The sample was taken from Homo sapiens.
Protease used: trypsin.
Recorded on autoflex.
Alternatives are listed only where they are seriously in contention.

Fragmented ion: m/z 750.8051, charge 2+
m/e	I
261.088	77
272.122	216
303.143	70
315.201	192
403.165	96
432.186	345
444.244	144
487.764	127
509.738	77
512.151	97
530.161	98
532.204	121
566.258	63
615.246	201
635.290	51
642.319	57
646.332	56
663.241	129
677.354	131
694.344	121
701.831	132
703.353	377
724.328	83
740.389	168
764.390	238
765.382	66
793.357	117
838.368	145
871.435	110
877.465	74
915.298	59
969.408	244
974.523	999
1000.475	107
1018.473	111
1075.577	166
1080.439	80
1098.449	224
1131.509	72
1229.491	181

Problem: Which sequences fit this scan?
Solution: DGVMEMNS(+79.97)IEPAK, probability 0.99

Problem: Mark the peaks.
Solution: 261.088 (int(ME)), 272.122 (b3+), 315.201 (y3+), 403.165 (b4+), 444.244 (y4+), 532.204 (b5+), 566.258 (y10-H3PO4++), 615.246 (y10++), 663.241 (b6+), 724.328 (y6+), 740.389 (y7-H3PO4+), 838.368 (y7+), 871.435 (y8-H3PO4+), 969.408 (y8+), 1000.475 (y9-H3PO4+), 1080.439 (y9-H2O+), 1098.449 (y9+), 1131.509 (y10-H3PO4+), 1229.491 (y10+)

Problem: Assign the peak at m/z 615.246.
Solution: That peak, m/z 615.246, is y10++: the last 10 residues (MEMNSIEPAK), charge 2+.

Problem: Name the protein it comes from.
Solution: Solute carrier family 2, facilitated glucose transporter member 3 (SLC2A3, P11169), residues 478 to 490.

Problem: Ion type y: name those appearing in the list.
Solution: y3, y4, y6, y7, y8, y9 and y10.